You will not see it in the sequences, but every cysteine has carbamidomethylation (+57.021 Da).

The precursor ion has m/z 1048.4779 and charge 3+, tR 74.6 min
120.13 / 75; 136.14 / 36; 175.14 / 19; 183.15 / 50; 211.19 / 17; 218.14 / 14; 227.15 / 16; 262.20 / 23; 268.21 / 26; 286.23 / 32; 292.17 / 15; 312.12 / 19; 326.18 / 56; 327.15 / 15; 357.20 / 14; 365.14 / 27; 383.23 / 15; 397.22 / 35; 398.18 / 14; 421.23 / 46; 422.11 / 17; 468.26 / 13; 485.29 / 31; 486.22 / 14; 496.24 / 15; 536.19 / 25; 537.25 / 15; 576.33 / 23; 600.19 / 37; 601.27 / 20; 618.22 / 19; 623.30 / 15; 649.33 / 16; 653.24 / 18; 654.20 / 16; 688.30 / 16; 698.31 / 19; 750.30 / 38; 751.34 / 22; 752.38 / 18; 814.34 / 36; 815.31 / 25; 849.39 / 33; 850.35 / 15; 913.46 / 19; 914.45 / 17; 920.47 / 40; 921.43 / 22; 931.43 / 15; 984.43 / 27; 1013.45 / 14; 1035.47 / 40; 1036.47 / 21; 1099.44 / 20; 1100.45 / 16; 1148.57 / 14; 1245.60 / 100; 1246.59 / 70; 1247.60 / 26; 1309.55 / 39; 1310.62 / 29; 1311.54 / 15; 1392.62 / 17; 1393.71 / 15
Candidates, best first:
* ATIANM(ox)SPEYGATCGFFPIDAVTLDYM(ox)R (confidence 0.90)
Mods: oxidation on M6 and oxidation on M27 | Molecular formula: C138H207N33O45S3 | Precursor error: +1.0 ppm | Matched intensity: 32% | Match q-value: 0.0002 | Organism: Escherichia coli | Measured neutral mass: 3142.412 Da | Order taken from the database: A1-I3, N5-M6, S7-E9, Y10-G11, A12-F17, P18-I19, T23-L24, Y26-M27
Peak assignments: 120.13 immonium F | 136.14 immonium Y | 175.14 y1 | 268.21 b3-H2O | 286.23 b3 | 357.20 b4 | 485.29 y3 | 576.33 b11(2+) | 600.19 y4 | 618.22 b6 | 688.30 b7-NH3 | 814.34 y6 | 913.46 y7 | 931.43 b9 | 984.43 y8 | 1099.44 y9 | 1100.45 y9 isotope | 1309.55 y11 | 1310.62 y11 isotope

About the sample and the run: The sample was taken from Escherichia coli. Overnight Mueller-Hinton II broth cultures pelleted; lysis in deoxycholate buffer with heat and sonication, reduction, alkylation, acetone precipitation, trypsin digestion; nano-LC C18 90-min gradient, Orbitrap Fusion Lumos DDA, HCD with ion trap MS/MS. Sample conditions: material: cell pellet; medium: Mueller-Hinton II broth; time: overnight culture. The peptides result from digestion with trypsin. Precursors were fragmented using HCD; instrument: Orbitrap Fusion Lumos. Expect fragment mass errors of up to 0.5 m/z.